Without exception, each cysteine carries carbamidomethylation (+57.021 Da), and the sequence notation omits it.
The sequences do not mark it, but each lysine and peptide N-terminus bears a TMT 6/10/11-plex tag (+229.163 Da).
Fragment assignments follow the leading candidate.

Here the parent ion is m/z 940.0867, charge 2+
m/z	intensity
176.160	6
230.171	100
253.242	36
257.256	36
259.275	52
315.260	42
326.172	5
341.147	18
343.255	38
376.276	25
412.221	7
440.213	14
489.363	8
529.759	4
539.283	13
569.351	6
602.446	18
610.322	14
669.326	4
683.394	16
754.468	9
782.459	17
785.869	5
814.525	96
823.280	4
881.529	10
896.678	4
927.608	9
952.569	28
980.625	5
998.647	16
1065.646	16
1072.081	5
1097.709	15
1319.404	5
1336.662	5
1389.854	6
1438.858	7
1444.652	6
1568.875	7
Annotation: 230.17 [cleaved tag]; 315.26 [a1]; 326.17 [internal-IPD]; 341.15 [internal-PEN]; 343.26 [b1]; 376.28 [y1]; 440.21 [internal-PENV]; 489.36 [y2]; 539.28 [internal-PENVV]; 569.35 [b3]; 602.45 [y3]; 610.32 [internal-PENVVA]; 683.39 [b4]; 754.47 [a5]; 782.46 [b5]; 814.53 [y5]; 881.53 [b6]; 927.61 [y6]; 952.57 [b7]; 998.65 [y7]; 1065.65 [b8]; 1097.71 [y8]
Best candidate: IPENVVAIPDLIK
Certainty: firm, 99%
Modifications: only the fixed ones
Monoisotopic mass: 1878.1596 Da
Error: -0.4 ppm
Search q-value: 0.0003
Protein match: Glycerol-3-phosphate dehydrogenase [NAD(+)] (MGAL_10B089656, A0A8B6H6J5)
Position in protein: 70-82
Taxon: Mytilus galloprovincialis
Precursor neutral mass: 1878.159 Da

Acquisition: Origin (species): Mytilus galloprovincialis. Experimental condition: run type: fraction series; material: gills; mixed conditions: control, solvent control (acetone) and TDCPP 10 µg/L at 7 and 28 days; extract: high pH reversed-phase peptide fraction; fraction: fraction 6. The protein sample was treated with trypsin for digestion. MS used: LTQ Orbitrap Elite.